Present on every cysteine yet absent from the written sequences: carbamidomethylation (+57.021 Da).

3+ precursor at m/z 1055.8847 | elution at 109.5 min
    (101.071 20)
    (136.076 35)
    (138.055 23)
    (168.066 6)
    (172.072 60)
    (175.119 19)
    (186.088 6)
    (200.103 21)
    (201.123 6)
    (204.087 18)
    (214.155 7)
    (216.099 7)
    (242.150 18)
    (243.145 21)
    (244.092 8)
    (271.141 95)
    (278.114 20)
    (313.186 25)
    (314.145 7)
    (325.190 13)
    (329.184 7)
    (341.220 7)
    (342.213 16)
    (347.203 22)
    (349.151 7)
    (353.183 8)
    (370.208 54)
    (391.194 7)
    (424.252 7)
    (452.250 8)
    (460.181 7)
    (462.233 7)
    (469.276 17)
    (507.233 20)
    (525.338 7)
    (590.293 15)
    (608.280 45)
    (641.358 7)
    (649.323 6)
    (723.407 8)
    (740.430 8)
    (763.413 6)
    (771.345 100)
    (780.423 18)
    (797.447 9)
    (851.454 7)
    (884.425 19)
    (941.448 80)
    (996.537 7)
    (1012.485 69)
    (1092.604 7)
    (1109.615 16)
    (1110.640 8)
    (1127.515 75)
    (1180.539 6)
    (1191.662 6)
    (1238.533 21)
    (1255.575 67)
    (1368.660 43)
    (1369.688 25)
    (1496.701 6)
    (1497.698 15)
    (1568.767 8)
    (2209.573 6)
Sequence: GNVVVTNIAQLVIYNAQLQDAGIYTCTAR
Confidence in the match: 0.99
Calculated mass: 3164.6288 Da | Neutral mass: 3164.632 Da | Order taken from the database: G1-N2, T6-I8, A9-Q10, V12-A16, T27-A28
Identified fragments: 101.071: Imm-Q | 136.076: Imm-Y | 172.072: b2 | 175.119: y1 | 186.088: NA internal | 200.103: AQ internal | 201.123: VT internal | 214.155: QL-CO internal | 216.099: TN internal | 242.150: QL internal | 243.145: a3 | 244.092: QD internal | 271.141: b3 | 278.114: YN internal | 313.186: NVV internal | 314.145: NAQ internal | 329.184: TNI internal | 341.220: QLV internal | 342.213: a4 | 347.203: y3 | 349.151: YNA internal | 353.183: b4-NH3 | 370.208: b4 | 391.194: IYN internal | 452.250: b5-NH3 | 462.233: IYNA internal | 469.276: b5 | 507.233: y4 | 608.280: y5 | 771.345: y6 | 780.423: b8-NH3 | 797.447: b8 | 851.454: b9-NH3 | 884.425: y7 | 941.448: y8 | 996.537: b10 | 1012.485: y9 | 1092.604: b11-NH3 | 1109.615: b11 | 1127.515: y10 | 1191.662: b12-NH3 | 1238.533: y11-NH3 | 1255.575: y11 | 1368.660: y12 | 1496.701: y13

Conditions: The sample was obtained from Homo sapiens. The sample: material: cerebrospinal fluid; method: label-free nanoLC-MS/MS, Q Exactive DDA Top12. Precursors were fragmented using HCD.